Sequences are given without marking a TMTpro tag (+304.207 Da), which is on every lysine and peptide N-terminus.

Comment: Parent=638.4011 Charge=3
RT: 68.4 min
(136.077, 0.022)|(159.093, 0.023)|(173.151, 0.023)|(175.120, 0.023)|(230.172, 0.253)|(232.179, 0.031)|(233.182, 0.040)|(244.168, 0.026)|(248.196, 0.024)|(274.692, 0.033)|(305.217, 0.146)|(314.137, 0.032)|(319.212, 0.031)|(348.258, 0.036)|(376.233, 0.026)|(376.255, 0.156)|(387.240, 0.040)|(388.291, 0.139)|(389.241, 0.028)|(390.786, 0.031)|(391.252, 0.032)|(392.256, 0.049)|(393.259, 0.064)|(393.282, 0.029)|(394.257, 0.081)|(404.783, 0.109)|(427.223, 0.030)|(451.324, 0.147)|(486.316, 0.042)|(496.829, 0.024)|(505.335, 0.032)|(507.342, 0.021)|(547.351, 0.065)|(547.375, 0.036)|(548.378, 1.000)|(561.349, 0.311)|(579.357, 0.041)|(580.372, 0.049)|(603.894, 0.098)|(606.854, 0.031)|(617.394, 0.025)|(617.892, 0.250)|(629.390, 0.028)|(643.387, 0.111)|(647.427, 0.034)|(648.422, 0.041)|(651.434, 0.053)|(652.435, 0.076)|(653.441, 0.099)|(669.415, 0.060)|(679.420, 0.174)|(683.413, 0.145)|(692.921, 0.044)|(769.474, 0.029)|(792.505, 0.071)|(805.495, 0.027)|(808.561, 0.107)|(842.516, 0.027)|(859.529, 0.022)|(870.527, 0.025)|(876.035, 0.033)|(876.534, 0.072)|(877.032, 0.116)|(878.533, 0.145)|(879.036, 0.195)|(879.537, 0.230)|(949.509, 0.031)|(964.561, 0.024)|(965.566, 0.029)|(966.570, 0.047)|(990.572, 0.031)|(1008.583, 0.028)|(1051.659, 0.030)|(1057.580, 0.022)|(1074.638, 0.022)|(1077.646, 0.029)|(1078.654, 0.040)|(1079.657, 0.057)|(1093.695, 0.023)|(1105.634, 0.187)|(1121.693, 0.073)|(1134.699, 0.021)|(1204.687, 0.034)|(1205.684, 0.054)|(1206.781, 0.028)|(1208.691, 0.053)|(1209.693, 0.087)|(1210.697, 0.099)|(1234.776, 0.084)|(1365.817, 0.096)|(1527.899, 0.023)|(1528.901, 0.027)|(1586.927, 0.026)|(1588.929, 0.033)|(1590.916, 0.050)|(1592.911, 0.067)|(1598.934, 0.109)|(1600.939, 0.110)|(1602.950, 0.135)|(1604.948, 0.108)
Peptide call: AKPSELMPK
P(correct): 0.99
PTMs: only the fixed ones
Molecular formula: C68[13C]21H152N14[15N]6O22S
Mass error: +9.3 ppm
Matched intensity: 44%
Backbone bonds with an ion: 8 of 8
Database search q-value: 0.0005
Protein match: WASH complex subunit 5 (Washc5, Q8C2E7)
Location: 732-740
Measured neutral mass: 1912.181 Da
Explained peaks: 548.38 y2, 561.35 b5^2+, 617.89 b6^2+, 1105.63 y7, 679.42 y3, 376.26 b1, 451.32 y1, 305.22 cleaved tag, 683.41 b7^2+, 404.78 b2^2+, 808.56 b2, 1365.82 b7, 1234.78 b6, 1121.69 b5, 792.51 y4, 348.26 a1, 274.69 y2^2+, 314.14 internal PSE, 990.57 y6-H2O, 427.22 internal PSEL, 769.47 y8^2+, 1008.58 y6, 1206.78 a6, 496.83 b4^2+, 1093.70 a5

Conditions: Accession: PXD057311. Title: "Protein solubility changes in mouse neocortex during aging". The sample under study is from Mus musculus. The sample: run type: fraction series; material: neocortex; fraction: basic pH fraction 20. The sample was digested using trypsin. Tandem mass spectra were obtained on Orbitrap Exploris 480 by means of HCD fragmentation.